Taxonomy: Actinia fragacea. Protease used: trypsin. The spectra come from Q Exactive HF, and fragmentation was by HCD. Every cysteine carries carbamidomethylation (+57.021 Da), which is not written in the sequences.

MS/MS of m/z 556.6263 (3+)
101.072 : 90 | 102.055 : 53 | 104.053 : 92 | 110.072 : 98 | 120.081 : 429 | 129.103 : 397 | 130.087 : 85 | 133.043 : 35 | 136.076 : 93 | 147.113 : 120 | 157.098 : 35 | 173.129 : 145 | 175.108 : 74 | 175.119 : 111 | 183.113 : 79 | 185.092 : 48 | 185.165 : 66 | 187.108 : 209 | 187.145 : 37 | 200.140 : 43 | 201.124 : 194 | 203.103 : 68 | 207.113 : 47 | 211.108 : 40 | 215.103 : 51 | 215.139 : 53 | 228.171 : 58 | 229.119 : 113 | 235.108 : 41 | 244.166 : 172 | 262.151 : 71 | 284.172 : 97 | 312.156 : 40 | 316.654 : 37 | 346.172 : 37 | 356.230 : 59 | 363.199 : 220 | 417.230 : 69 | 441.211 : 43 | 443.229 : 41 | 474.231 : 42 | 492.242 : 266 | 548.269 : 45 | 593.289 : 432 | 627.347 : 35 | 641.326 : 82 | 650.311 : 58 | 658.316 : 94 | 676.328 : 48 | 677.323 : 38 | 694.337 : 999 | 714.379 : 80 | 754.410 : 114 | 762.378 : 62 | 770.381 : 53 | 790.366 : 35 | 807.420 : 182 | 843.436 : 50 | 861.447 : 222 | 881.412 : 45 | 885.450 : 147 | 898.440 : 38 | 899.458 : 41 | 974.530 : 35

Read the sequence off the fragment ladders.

At charge 3+, a precursor m/z of 556.6263 gives a neutral mass of 1666.857 Da.

Starting from water plus a proton (19.018), the y series reads from the C-terminus:
y1 175.119: +156.101 = R
y2 262.151: +87.032 = S
y3 363.199: +101.048 = T
y4 492.242: +129.043 = E
y5 593.289: +101.047 = T
y6 694.337: +101.048 = T
y7 807.420: +113.083 = L/I
The last y ion falls 860.44 short of MH+, which corresponds to a gap, left open

Starting from a proton (1.007), the b series reads from the N-terminus:
b2 228.171: +227.164 = a gap, perhaps K + V
b3 356.230: +128.059 = Q
b(n) 627.347: +271.117 = a gap, perhaps D + R
b(n) 714.379: +87.032 = S
b(n) 861.447: +147.068 = F
b(n) 974.530: +113.083 = L/I

The steps fix <gap 227.164>Q<gap 271.117>SFLTTETSR, where a mass stands for residues that they leave open. Each L may be isoleucine.

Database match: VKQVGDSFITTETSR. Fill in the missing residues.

- VK: calculated 227.163, observed 227.164
- VGD: calculated 271.117, observed 271.117
Total: 1666.853 Da calculated, 1666.857 Da from the precursor.

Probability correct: 98%
Assigned peaks: Imm-Q (101.072); Imm-E (102.055); Imm-F (120.081); internal VG-CO (129.103); internal VG (157.098); internal TT-CO (175.108); y1 (175.119); internal TT-H2O (185.092); internal IT-CO (187.145); internal TT (203.103); internal SF-CO (207.113); internal IT (215.139); b2 (228.171); internal SF (235.108); y2 (262.151); y3-NH3 (346.172); b3 (356.230); y3 (363.199); y4-H2O (474.231); y4 (492.242); y5 (593.289); b6 (627.347); y6-H2O (676.328); y6 (694.337); b7 (714.379); y7 (807.420); b8-H2O (843.436); b8 (861.447); b9 (974.530)